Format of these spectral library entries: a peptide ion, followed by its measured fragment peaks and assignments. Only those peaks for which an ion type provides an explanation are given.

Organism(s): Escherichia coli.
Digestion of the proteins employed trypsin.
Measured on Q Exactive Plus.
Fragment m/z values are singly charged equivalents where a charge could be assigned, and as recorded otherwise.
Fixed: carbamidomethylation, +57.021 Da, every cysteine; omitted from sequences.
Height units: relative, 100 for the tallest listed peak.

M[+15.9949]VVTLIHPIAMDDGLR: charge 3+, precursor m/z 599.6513
110.0716/27 "imm H"
175.1191/6 "y1"
183.1125/3 "b2-CH4SO"
183.1492/4 "internal PI-CO"
201.1235/2 "internal VT"
211.1446/3 "internal PI"
215.1393/5 "internal TL"
219.1161/53 "a2"
247.1104/17 "b2"
251.1489/3 "internal IH"
282.1802/6 "b3-CH4SO"
296.1961/7 "internal VTL-H2O"
314.2076/2 "internal VTL"
345.2234/14 "y3"
346.1797/7 "b3"
364.2336/2 "internal LIH"
460.2518/6 "y4"
465.2826/6 "internal TLIH"
496.3104/3 "b5-CH4SO"
575.2814/1 "y5"
675.8610/3 "y12^2"
706.3184/2 "y6"
777.3554/17 "y7"
825.4536/3 "y15^2"
890.4418/8 "y8"
987.4909/100 "y9"
1106.5394/8 "y10-H2O"
1124.5475/8 "y10"
1451.7625/35 "y13"
1550.8351/45 "y14"
Estimated confidence: firm